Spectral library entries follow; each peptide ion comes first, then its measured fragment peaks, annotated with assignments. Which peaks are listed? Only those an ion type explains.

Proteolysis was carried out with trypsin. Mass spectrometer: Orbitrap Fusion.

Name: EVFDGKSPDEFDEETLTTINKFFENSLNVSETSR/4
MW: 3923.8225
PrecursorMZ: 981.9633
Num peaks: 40
201.12 273 a2
229.12 122 b2
245.08 71 int. DE
263.10 80 int. FD
342.13 66 int. PDE
363.20 102 y3
492.24 121 y4
579.27 943 y5
676.32 69 b6
678.34 370 y6
748.31 83 b13^2
763.36 83 b7
792.38 999 y7
812.84 77 b14^2
813.34 113 b14^2 13C
854.35 191 b15-H2O^2
863.36 103 b15^2
886.43 121 y15^2
905.47 312 y8
942.97 145 y16^2
943.47 184 y16^2 13C
975.44 92 b9
992.50 165 y9
993.50 218 y17^2
1035.51 221 y18-NH3^2
1044.02 410 y18^2
1086.46 89 b10-H2O
1100.55 182 y19^2
1104.48 65 b10
1105.49 78 b10 13C
1106.54 248 y10
1116.18 68 b29^3
1142.58 102 y20-NH3^2
1151.09 179 y20^2
1215.60 102 y21^2
1218.56 76 y11-NH3
1235.58 145 y11
1366.59 85 b12
1382.66 138 y12
1529.71 110 y13
Match confidence: 99%

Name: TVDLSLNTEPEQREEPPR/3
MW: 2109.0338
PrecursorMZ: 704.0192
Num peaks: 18
173.13 451 a2
201.12 182 b2
229.12 37 int. DL
316.15 287 b3
369.22 124 y3
569.29 169 y9^2
633.80 41 y10^2
684.33 89 y11^2
741.35 331 y12^2
789.39 49 y13-NH3^2
797.89 274 y13^2
832.40 44 y14-H2O^2
832.90 52 y14-NH3^2
841.41 643 y14^2
897.95 206 y15^2
946.46 74 y16-H2O^2
946.96 108 y16-NH3^2
955.47 999 y16^2
Match confidence: 99%

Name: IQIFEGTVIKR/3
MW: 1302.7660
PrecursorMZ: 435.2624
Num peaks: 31
120.08 715 immonium F
173.13 55 int. TV-CO
175.12 345 y1
201.12 67 int. TV
214.15 182 a2
224.14 73 b2-H2O
225.12 148 b2-NH3
233.16 456 int. IF-CO
242.15 457 b2
249.12 203 int. FE-CO
261.16 234 int. IF
277.12 230 int. FE
303.21 110 y2
337.22 185 y6^2
355.24 44 b3
392.73 159 y7-H2O^2
401.74 167 y7^2
416.30 205 y3
466.27 80 y8-H2O^2
475.28 699 y8^2
515.37 204 y4
531.82 407 y9^2
586.84 450 y10-H2O^2
587.33 517 y10-NH3^2
595.85 52 y10^2
616.41 149 y5
673.43 911 y6
784.47 130 y7-H2O
785.45 47 y7-NH3
802.48 999 y7
949.54 609 y8
Match confidence: 99%